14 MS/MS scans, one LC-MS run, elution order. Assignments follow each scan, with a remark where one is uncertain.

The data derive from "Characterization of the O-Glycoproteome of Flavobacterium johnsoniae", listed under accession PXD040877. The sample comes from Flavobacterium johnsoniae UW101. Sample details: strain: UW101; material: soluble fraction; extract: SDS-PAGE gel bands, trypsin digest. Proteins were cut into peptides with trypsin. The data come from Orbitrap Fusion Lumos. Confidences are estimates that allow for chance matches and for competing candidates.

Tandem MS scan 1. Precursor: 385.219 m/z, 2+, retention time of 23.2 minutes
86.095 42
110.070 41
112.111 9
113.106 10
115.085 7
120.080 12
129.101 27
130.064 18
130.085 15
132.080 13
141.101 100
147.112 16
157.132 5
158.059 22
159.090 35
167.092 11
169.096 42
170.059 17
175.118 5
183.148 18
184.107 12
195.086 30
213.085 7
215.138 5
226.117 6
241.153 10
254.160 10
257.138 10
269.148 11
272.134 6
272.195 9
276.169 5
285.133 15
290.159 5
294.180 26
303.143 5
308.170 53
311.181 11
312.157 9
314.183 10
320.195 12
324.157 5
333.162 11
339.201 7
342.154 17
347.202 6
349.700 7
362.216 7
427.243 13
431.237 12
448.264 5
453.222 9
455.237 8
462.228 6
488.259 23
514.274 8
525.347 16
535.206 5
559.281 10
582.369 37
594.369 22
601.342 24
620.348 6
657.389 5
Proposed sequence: [+26.0157]-AALGHFK [fair]
Ion assignments: 86.095 [immonium L/I]; 110.070 [immonium H]; 120.080 [immonium F]; 129.101 [y1-H2O+]; 130.085 [y1-NH3+]; 141.101 [a2+]; 147.112 [y1+]; 169.096 [b2+]; 276.169 [y2-H2O+]; 294.180 [y2+]; 308.170 [LGH internal]; 339.201 [b4+]; 342.154 [GHF internal]; 431.237 [y3+]; 455.237 [LGHF internal]; 488.259 [y4+]; 601.342 [y5+]

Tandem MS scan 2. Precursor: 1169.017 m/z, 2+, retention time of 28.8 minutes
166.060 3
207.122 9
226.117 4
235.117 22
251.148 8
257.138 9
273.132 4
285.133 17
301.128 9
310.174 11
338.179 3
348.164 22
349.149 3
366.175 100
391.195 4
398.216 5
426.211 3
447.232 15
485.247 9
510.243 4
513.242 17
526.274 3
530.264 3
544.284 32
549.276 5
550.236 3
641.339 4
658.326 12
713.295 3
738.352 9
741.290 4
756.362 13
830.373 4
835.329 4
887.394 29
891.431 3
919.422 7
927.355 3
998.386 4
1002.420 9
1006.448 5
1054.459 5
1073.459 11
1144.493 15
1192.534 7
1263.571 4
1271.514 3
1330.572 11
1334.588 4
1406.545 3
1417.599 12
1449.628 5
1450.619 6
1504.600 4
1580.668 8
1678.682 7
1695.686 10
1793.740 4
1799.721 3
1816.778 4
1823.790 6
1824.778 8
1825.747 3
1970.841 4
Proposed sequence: DLHFKDYSWAADGGDNPHYK as its M+1 isotope [firm]
Ion assignments: 207.122 [PH-CO internal]; 235.117 [PH internal]; 251.148 [LH internal]; 257.138 [HF-CO internal]; 273.132 [HY-CO internal]; 285.133 [HF internal]; 301.128 [HY internal]; 310.174 [y2+]; 338.179 [a3+]; 348.164 [b3-H2O+]; 366.175 [b3+]; 391.195 [FKD internal]; 398.216 [LHF internal]; 447.232 [y3+]; 485.247 [a4+]; 513.242 [b4+]; 526.274 [y4-H2O+]; 544.284 [y4+]; 641.339 [b5+]; 658.326 [y5+]; 738.352 [b6-H2O+]; 756.362 [b6+]; 830.373 [y7+]; 887.394 [y8+]; 891.431 [a7+]; 919.422 [b7+]; 1002.420 [y9+]; 1006.448 [b8+]; 1054.459 [y18++]; 1073.459 [y10+]; 1144.493 [y11+]; 1192.534 [b9+]; 1263.571 [b10+]; 1330.572 [y12+]; 1417.599 [y13+]; 1449.628 [b12+]; 1450.619 [b12+ iso1]; 1580.668 [y14+]; 1695.686 [y15+]; 1823.790 [y16+]; 1824.778 [y16+ iso1]; 1970.841 [y17+]

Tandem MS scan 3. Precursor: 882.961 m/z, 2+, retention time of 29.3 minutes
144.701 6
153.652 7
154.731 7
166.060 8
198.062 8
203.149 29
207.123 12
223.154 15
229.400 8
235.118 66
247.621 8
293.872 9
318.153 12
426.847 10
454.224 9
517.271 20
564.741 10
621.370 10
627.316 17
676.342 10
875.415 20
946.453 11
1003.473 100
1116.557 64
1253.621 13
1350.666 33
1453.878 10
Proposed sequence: ISLTPHIGAATGEAQDR[+28.0313] [good]
Ion assignments: 203.149 [y1+]; 207.123 [PH-CO internal]; 235.118 [PH internal]; 517.271 [y4+]; 627.316 [y12++]; 875.415 [y8+]; 946.453 [y9+]; 1003.473 [y10+]; 1116.557 [y11+]; 1253.621 [y12+]; 1350.666 [y13+]

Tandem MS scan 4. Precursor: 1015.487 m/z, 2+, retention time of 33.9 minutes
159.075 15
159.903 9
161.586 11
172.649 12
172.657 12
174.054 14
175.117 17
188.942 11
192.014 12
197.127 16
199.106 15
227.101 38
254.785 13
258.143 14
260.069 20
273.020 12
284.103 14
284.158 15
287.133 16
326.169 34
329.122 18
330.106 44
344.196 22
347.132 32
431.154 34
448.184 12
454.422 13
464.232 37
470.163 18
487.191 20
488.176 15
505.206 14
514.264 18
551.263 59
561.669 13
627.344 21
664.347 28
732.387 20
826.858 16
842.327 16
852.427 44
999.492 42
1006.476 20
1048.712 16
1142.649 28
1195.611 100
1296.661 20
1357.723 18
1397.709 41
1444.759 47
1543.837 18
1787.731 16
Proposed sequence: QW[+31.9898]TGQTTPVFSTISSTEK [good]
Ion assignments: 159.075 [TG internal]; 197.127 [PV internal]; 199.106 [TP internal]; 258.143 [y2-H2O+]; 287.133 [TGQ internal]; 329.122 [b2-H2O+]; 330.106 [b2-NH3+]; 344.196 [PVF internal]; 347.132 [b2+]; 431.154 [b3-NH3+]; 448.184 [b3+]; 464.232 [y4+]; 487.191 [b4-H2O+]; 488.176 [b4-NH3+]; 505.206 [b4+]; 551.263 [y5+]; 664.347 [y6+]; 852.427 [y8+]; 999.492 [y9+]; 1006.476 [p-H2O++]; 1195.611 [y11+]; 1296.661 [y12+]; 1397.709 [y13+]

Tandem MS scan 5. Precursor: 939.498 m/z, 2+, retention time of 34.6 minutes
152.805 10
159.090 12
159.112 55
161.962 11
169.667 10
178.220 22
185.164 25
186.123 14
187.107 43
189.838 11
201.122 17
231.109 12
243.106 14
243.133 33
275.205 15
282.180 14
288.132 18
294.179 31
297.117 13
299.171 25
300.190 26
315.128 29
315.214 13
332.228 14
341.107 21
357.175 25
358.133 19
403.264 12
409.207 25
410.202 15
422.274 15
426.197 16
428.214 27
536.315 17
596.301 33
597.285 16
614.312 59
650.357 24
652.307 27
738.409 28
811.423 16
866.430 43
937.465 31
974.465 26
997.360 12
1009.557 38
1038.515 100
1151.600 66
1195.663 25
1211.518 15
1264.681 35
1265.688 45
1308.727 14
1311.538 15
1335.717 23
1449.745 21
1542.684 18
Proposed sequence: SVIENALITASENNFKK [firm]
Ion assignments: 159.112 [a2+]; 187.107 [b2+]; 243.133 [IE internal]; 275.205 [y2+]; 282.180 [b3-H2O+]; 297.117 [ENA-H2O internal]; 299.171 [NAL internal]; 300.190 [b3+]; 315.128 [ENA internal]; 357.175 [IEN internal]; 358.133 [ENN internal]; 422.274 [y3+]; 428.214 [IENA internal]; 536.315 [y4+]; 596.301 [b6-H2O+]; 597.285 [b6-NH3+]; 614.312 [b6+]; 650.357 [y5+]; 866.430 [y7+]; 937.465 [y8+]; 1038.515 [y9+]; 1151.600 [y10+]; 1264.681 [y11+]; 1265.688 [y11+ iso1]; 1335.717 [y12+]; 1449.745 [y13+]

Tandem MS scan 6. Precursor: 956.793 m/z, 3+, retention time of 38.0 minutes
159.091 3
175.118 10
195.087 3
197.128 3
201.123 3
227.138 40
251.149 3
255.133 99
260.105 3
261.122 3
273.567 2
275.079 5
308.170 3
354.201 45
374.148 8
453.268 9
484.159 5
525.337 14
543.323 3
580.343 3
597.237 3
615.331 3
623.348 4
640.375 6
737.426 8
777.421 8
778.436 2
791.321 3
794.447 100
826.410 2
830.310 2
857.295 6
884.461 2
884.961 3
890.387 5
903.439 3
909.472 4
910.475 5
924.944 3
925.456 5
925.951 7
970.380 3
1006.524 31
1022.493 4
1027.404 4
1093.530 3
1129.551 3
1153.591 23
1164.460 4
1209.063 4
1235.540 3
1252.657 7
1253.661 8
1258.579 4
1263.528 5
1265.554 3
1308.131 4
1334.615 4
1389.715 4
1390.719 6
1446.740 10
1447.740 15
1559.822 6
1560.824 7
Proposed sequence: [+26.0157]-VEVVC[+57.0215]NVC[+57.0215]DAHLGHVFPDGPPPTGLR [good]
Ion assignments: 175.118 [y1+]; 195.087 [GH internal]; 227.138 [a2+]; 251.149 [HL internal]; 255.133 [b2+]; 260.105 [VC[+57.0215] internal]; 275.079 [C[+57.0215]N internal]; 308.170 [HLG internal]; 354.201 [b3+]; 374.148 [VC[+57.0215]N internal]; 453.268 [b4+]; 484.159 [C[+57.0215]DAH internal]; 543.323 [y5+]; 623.348 [y6-NH3+]; 640.375 [y6+]; 737.426 [y7+]; 777.421 [y8-NH3+]; 794.447 [y8+]; 826.410 [b7+]; 884.461 [y17++]; 884.961 [y17++ iso1]; 909.472 [y9+]; 910.475 [y9+ iso1]; 1006.524 [y10+]; 1153.591 [y11+]; 1252.657 [y12+]; 1253.661 [y12+ iso1]; 1389.715 [y13+]; 1446.740 [y14+]; 1447.740 [y14+ iso1]; 1559.822 [y15+]; 1560.824 [y15+ iso1]

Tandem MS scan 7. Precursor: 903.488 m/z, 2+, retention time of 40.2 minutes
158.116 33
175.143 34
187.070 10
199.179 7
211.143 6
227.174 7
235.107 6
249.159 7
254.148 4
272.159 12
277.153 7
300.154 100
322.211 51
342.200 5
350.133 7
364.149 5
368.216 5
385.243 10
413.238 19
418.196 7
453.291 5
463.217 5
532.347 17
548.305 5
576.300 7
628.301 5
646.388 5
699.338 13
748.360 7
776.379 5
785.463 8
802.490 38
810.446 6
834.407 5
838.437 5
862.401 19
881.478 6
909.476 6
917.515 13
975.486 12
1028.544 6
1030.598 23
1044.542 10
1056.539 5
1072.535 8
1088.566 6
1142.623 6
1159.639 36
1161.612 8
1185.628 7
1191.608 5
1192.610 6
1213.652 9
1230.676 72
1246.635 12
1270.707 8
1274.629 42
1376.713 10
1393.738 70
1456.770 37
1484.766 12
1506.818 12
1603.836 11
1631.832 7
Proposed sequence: no confident match

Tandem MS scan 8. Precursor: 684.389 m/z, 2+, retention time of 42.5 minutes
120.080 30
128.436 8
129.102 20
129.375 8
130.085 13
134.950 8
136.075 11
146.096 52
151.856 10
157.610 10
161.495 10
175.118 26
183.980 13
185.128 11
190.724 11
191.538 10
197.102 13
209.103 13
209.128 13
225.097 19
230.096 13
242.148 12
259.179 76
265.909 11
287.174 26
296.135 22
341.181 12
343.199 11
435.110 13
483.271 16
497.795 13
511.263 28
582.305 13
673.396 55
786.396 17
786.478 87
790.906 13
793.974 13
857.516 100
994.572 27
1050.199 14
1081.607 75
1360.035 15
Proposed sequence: [+26.0157]-IFSHALGLINTR [fair]
Ion assignments: 120.080 [immonium F]; 175.118 [y1+]; 185.128 [AL internal]; 197.102 [SH-CO internal]; 209.103 [HA internal]; 225.097 [SH internal]; 242.148 [ALG internal]; 259.179 [a2+]; 287.174 [b2+]; 296.135 [SHA internal]; 483.271 [a4+]; 497.795 [y9++]; 511.263 [b4+]; 582.305 [b5+]; 673.396 [y6+]; 786.478 [y7+]; 857.516 [y8+]; 994.572 [y9+]; 1081.607 [y10+]

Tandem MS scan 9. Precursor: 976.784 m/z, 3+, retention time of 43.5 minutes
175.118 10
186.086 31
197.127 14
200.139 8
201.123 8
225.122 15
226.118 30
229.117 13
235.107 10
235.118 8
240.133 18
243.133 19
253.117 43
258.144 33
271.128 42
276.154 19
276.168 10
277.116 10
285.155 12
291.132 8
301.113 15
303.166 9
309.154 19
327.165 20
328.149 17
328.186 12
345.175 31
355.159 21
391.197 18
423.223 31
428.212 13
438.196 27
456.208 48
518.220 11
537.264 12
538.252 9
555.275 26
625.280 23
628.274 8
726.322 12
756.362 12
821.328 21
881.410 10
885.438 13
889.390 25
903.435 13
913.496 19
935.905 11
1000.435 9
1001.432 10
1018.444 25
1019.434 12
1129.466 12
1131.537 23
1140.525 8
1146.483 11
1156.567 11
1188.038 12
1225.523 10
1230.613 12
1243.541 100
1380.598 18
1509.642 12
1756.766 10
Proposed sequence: [+42.0106]-LDGQVLDFKDFVEHPQEYTSDFEK [good]
Ion assignments: 186.086 [GQ internal]; 201.123 [LD-CO internal]; 226.118 [PQ internal]; 229.117 [LD internal]; 235.118 [HP internal]; 243.133 [a2+]; 253.117 [b2-H2O+]; 258.144 [y2-H2O+]; 271.128 [b2+]; 276.154 [y2+]; 276.168 [FK internal]; 277.116 [FE internal]; 285.155 [GQV internal]; 301.113 [DGQ internal]; 328.149 [b3+]; 328.186 [VLD internal]; 355.159 [PQE internal]; 391.197 [DFK internal]; 423.223 [y3+]; 428.212 [a4+]; 438.196 [b4-H2O+]; 456.208 [b4+]; 518.220 [PQEY internal]; 537.264 [b5-H2O+]; 538.252 [y4+]; 555.275 [b5+]; 625.280 [y5+]; 726.322 [y6+]; 889.390 [y7+]; 935.905 [y15++]; 1129.466 [y9-NH3+]; 1146.483 [y9+]; 1225.523 [y10-H2O+]; 1243.541 [y10+]; 1380.598 [y11+]; 1509.642 [y12+]

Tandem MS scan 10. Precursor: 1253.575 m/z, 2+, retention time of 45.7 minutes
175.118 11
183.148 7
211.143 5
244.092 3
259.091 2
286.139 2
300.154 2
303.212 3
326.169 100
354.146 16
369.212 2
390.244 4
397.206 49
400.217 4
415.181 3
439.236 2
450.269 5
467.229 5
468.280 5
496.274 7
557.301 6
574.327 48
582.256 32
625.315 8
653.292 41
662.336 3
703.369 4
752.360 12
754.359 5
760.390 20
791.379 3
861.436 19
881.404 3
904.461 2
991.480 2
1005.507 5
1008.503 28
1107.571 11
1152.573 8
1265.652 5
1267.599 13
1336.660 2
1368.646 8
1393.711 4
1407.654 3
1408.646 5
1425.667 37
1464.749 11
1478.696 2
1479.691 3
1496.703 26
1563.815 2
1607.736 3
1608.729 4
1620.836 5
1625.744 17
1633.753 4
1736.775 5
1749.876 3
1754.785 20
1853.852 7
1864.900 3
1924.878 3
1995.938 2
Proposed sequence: C[+39.9949]IPLDAVEEAGTC[+57.0215]VFTGEPSSKR [fair]
Ion assignments: 175.118 [y1+]; 183.148 [IP-CO internal]; 211.143 [IP internal]; 259.091 [EE internal]; 286.139 [DAV internal]; 300.154 [LDA internal]; 303.212 [y2+]; 326.169 [PLD internal]; 354.146 [b3+]; 390.244 [y3+]; 397.206 [PLDA internal]; 400.217 [PSSK internal]; 415.181 [DAVE internal]; 439.236 [a4+]; 467.229 [b4+]; 496.274 [PLDAV internal]; 557.301 [y5-NH3+]; 574.327 [y5+]; 582.256 [b5+]; 625.315 [PLDAVE internal]; 653.292 [b6+]; 703.369 [y6+]; 752.360 [b7+]; 760.390 [y7+]; 861.436 [y8+]; 881.404 [b8+]; 991.480 [y9-NH3+]; 1008.503 [y9+]; 1107.571 [y10+]; 1267.599 [y11+]; 1368.646 [y12+]; 1407.654 [y13-H2O+]; 1408.646 [y13-NH3+]; 1425.667 [y13+]; 1478.696 [y14-H2O+]; 1479.691 [y14-NH3+]; 1496.703 [y14+]; 1607.736 [y15-H2O+]; 1608.729 [y15-NH3+]; 1625.744 [y15+]; 1736.775 [y16-H2O+]; 1754.785 [y16+]; 1853.852 [y17+]; 1924.878 [y18+]

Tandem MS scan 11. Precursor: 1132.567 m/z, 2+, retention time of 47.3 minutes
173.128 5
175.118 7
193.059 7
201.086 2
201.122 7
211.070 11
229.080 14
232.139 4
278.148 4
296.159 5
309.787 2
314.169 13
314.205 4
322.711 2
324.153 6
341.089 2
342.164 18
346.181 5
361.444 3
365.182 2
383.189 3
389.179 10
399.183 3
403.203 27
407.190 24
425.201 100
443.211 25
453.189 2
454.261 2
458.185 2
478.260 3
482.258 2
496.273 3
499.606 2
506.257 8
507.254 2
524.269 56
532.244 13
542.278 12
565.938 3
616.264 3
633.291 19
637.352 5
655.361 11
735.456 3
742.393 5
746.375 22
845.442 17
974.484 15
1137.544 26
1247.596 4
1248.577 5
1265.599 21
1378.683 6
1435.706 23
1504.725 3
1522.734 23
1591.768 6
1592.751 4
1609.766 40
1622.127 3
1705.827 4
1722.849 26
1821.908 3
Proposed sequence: [+42.0106]-EGITVLSSGLQYEVLTEGNGR [good]
Ion assignments: 173.128 [TV-CO internal]; 175.118 [y1+]; 201.086 [a2+]; 201.122 [TV internal]; 211.070 [b2-H2O+]; 229.080 [b2+]; 232.139 [y2+]; 314.169 [a3+]; 314.205 [ITV internal]; 324.153 [b3-H2O+]; 342.164 [b3+]; 346.181 [y3+]; 403.203 [y4+]; 425.201 [b4-H2O+]; 443.211 [b4+]; 524.269 [b5-H2O+]; 532.244 [y5+]; 542.278 [b5+]; 616.264 [y6-NH3+]; 633.291 [y6+]; 637.352 [b6-H2O+]; 655.361 [b6+]; 742.393 [b7+]; 746.375 [y7+]; 845.442 [y8+]; 974.484 [y9+]; 1137.544 [y10+]; 1247.596 [y11-H2O+]; 1248.577 [y11-NH3+]; 1265.599 [y11+]; 1378.683 [y12+]; 1435.706 [y13+]; 1504.725 [y14-H2O+]; 1522.734 [y14+]; 1591.768 [y15-H2O+]; 1592.751 [y15-NH3+]; 1609.766 [y15+]; 1705.827 [y16-NH3+]; 1722.849 [y16+]; 1821.908 [y17+]

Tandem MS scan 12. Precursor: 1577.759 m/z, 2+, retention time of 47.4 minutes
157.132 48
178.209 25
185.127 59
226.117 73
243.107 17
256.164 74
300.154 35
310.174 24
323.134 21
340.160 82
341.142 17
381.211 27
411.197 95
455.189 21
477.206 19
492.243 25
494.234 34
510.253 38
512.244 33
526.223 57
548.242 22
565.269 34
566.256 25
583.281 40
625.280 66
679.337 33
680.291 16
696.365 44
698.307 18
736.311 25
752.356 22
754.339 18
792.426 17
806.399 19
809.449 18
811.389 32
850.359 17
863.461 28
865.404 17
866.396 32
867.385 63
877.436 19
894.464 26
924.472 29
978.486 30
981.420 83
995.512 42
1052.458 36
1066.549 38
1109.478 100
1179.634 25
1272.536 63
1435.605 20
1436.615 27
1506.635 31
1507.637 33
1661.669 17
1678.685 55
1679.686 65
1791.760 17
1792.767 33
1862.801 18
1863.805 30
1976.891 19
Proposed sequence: ALAIDPQNATALLAIGDAYYGANNQN[+0.9840]EAYK [firm]
Ion assignments: 157.132 [a2+]; 185.127 [b2+]; 226.117 [PQ internal]; 243.107 [QN internal]; 256.164 [b3+]; 300.154 [AID internal]; 310.174 [y2+]; 340.160 [PQN internal]; 341.142 [DPQ internal]; 381.211 [y3+]; 411.197 [PQNA internal]; 455.189 [DPQN internal]; 492.243 [y4-H2O+]; 510.253 [y4+]; 512.244 [PQNAT internal]; 583.281 [PQNATA internal]; 625.280 [y5+]; 736.311 [y6-NH3+]; 806.399 [b8-NH3+]; 850.359 [y7-NH3+]; 867.385 [y7+]; 877.436 [b9-NH3+]; 894.464 [b9+]; 978.486 [b10-NH3+]; 981.420 [y8+]; 995.512 [b10+]; 1052.458 [y9+]; 1066.549 [b11+]; 1109.478 [y10+]; 1179.634 [b12+]; 1272.536 [y11+]; 1435.605 [y12+]; 1436.615 [y12+ iso1]; 1506.635 [y13+]; 1507.637 [y13+ iso1]; 1661.669 [y15-NH3+]; 1678.685 [y15+]; 1679.686 [y15+ iso1]; 1791.760 [y16+]; 1792.767 [y16+ iso1]; 1862.801 [y17+]; 1863.805 [y17+ iso1]

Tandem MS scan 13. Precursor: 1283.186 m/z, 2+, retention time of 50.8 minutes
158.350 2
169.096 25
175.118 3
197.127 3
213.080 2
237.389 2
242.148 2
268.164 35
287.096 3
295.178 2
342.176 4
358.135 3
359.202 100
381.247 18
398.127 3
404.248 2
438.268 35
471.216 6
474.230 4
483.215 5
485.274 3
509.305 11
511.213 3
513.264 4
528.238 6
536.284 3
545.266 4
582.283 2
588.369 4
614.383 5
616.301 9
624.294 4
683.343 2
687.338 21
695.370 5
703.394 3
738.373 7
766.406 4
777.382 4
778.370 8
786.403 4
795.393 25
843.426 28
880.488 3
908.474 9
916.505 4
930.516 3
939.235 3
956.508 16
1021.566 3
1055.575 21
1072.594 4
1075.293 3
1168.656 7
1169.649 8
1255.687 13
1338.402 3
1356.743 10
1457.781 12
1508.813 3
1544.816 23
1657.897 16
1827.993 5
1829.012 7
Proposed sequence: [+26.0157]-AAVLGANDGLLSTTSIVIGVAAADPSR [good]
Ion assignments: 169.096 [b2+]; 175.118 [y1+]; 242.148 [LGA internal]; 268.164 [b3+]; 287.096 [NDG internal]; 342.176 [y3-NH3+]; 358.135 [GAND internal]; 359.202 [y3+]; 381.247 [b4+]; 438.268 [b5+]; 474.230 [y4+]; 509.305 [b6+]; 528.238 [y5-NH3+]; 545.266 [y5+]; 616.301 [y6+]; 687.338 [y7+]; 738.373 [b8+]; 777.382 [b9-H2O+]; 778.370 [b9-NH3+]; 786.403 [y8+]; 795.393 [b9+]; 843.426 [y9+]; 880.488 [a10+]; 908.474 [b10+]; 956.508 [y10+]; 1021.566 [b11+]; 1055.575 [y11+]; 1168.656 [y12+]; 1255.687 [y13+]; 1356.743 [y14+]; 1457.781 [y15+]; 1544.816 [y16+]; 1657.897 [y17+]; 1827.993 [y19+]

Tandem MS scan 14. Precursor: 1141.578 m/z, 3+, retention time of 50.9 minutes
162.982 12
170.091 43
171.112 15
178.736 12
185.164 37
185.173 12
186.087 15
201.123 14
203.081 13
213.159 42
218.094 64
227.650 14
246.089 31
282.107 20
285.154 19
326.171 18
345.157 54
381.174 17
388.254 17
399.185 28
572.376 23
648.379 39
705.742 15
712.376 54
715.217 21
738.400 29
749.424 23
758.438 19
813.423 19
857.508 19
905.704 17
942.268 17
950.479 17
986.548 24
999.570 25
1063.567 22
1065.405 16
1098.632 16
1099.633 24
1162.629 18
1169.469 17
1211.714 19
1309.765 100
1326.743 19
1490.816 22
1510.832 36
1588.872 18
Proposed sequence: NMVESGAVAN[+0.9840]VLTFGDEVVVDLVLHTPAM[+15.9949]HIK [tentative]; else NMVESGAVANVLTFGDEVVVDLVLHTPAM[+15.9949]HIK as its M+1 isotope [speculative]
Either deamidation, or the instrument picked a heavier isotope.
Ion assignments under the best match: 218.094 [a2+]; 246.089 [b2+]; 345.157 [b3+]; 648.379 [y6-CH4SO+]; 712.376 [y6+]; 749.424 [y7-CH4SO+]; 813.423 [y7+]; 950.479 [y8+]; 999.570 [y9-CH4SO+]; 1063.567 [y9+]; 1098.632 [y10-CH4SO+]; 1162.629 [y10+]; 1211.714 [y11-CH4SO+]; 1326.743 [y12-CH4SO+]; 1588.872 [y14+]